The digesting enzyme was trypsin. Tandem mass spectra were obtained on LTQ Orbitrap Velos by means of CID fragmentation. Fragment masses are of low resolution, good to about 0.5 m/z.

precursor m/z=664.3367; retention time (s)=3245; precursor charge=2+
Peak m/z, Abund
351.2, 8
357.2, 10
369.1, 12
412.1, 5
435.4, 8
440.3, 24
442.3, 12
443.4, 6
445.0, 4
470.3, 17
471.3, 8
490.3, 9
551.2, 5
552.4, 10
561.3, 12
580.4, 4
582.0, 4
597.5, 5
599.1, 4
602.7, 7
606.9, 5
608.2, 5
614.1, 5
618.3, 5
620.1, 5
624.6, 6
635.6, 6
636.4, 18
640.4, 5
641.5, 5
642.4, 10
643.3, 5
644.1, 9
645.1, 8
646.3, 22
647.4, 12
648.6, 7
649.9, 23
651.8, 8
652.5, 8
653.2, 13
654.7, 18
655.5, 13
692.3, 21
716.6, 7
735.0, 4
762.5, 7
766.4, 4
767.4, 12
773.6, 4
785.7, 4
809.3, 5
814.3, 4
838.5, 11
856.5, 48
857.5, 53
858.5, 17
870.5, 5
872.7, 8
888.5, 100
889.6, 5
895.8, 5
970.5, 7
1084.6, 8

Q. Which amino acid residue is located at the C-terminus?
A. Arginine, R.

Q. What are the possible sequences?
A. (-17.03)-QLSGAPVMASDLR
Estimated probability: 99%

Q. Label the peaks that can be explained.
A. 888.5 y8, 440.3 b5, 692.3 y6, 636.4 b7, 561.3 y5, 369.1 b4, 767.4 b8, 838.5 b9, 552.4 y11²⁺, 490.3 y4, 351.2 b4-H2O, 870.5 y8-H2O, 889.6 y8+i, 618.3 b7-H2O

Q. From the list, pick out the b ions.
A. b4, b5, b7, b8 and b9.